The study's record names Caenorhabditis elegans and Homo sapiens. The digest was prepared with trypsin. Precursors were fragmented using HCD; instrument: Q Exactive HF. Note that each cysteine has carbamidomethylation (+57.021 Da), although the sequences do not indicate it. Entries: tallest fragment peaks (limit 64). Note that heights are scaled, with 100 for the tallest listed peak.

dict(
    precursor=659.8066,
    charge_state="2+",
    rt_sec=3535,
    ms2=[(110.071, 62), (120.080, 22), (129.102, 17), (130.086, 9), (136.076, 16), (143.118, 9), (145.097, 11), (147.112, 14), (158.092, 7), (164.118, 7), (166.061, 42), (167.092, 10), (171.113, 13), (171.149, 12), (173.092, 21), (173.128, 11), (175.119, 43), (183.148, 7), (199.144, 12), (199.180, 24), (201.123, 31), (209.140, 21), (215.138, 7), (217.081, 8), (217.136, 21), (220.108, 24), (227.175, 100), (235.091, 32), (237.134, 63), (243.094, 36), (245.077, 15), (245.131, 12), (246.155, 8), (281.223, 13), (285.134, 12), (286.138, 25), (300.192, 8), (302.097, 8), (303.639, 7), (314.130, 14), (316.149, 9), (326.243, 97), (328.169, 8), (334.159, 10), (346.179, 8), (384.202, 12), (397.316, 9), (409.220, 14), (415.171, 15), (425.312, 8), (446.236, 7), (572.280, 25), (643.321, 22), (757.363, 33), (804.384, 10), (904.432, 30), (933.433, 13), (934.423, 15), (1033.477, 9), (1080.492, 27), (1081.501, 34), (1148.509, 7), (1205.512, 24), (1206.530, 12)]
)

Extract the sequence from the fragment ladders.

The precursor at m/z 659.8066 with charge 2+ has a neutral mass of 1317.599 Da.

Stepping through the y ions from the C-terminus, beginning from water plus a proton (19.018):
y1 175.119: +156.101 = R
y2 246.155: +71.036 = A
y3 409.220: +163.065 = Y
y4 572.280: +163.060 = Y
y5 643.321: +71.041 = A
y6 757.363: +114.042 = N
y7 904.432: +147.069 = F
y8 1033.477: +129.045 = E
y9 1148.509: +115.032 = D
y10 1205.512: +57.003 = G
Step from the final y ion to the whole peptide (MH+): 113.09 = L/I

The b ladder begins at 1.007 (a proton) and is read from the N-terminus:
b2 171.113: +170.106 = possibly A + V, or G + L/I (order not shown)
b3 286.138: +115.025 = D

The peptide IGDEFNAYYAR is the match, with a theoretical mass of 1317.599 Da. The ladders do not distinguish L from I.

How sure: near certain
Assigned peaks:
- immonium F, 120.080
- immonium Y, 136.076
- a2, 143.118
- y1-NH3, 158.092
- b2, 171.113
- y1, 175.119
- y2, 246.155
- b3, 286.138
- int GDE, 302.097
- y3, 409.220
- y4, 572.280
- y5, 643.321
- y6, 757.363
- y7, 904.432
- y8, 1033.477
- y9, 1148.509
- y10, 1205.512